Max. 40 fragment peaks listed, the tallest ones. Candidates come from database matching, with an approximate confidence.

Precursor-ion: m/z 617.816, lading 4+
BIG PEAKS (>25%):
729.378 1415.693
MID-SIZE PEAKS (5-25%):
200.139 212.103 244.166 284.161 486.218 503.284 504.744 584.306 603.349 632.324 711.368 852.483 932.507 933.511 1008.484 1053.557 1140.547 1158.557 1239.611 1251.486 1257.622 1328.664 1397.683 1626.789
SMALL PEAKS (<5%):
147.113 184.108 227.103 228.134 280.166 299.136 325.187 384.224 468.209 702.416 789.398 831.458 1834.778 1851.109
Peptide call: APHKGPPGDDVSVASPNIPETGTPK [90%]
Modified residues: none; Chemical formula: C107H170N30O37; Explained intensity: 79%; Residues the ladder does not order: A1-S12, P16-N17, T21-T23
Fragment matches:
y(1): 147.113
int PN-CO: 184.108
int NI-CO: 200.139
int PN: 212.103
int PE: 227.103
int NI: 228.134
y(2): 244.166
int SPN: 299.136
int PNI: 325.187
y(4)-H2O: 384.224
int PETGT: 486.218
y(5): 503.284
y(6): 632.324
y(7)-H2O: 711.368
y(7): 729.378
y(10): 1053.557
b(12)-H2O: 1140.547
b(12): 1158.557
b(13)-H2O: 1239.611
b(13): 1257.622
b(14): 1328.664
b(15)-H2O: 1397.683
b(15): 1415.693
b(17): 1626.789

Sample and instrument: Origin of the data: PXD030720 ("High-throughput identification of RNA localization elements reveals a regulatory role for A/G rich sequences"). The origin of the sample is Mus musculus. Digestion protease: trypsin. Instrument used: Q Exactive HF. The peak lists were processed by MaxQuant, which moves fragments of known charge to their 1+ m/z.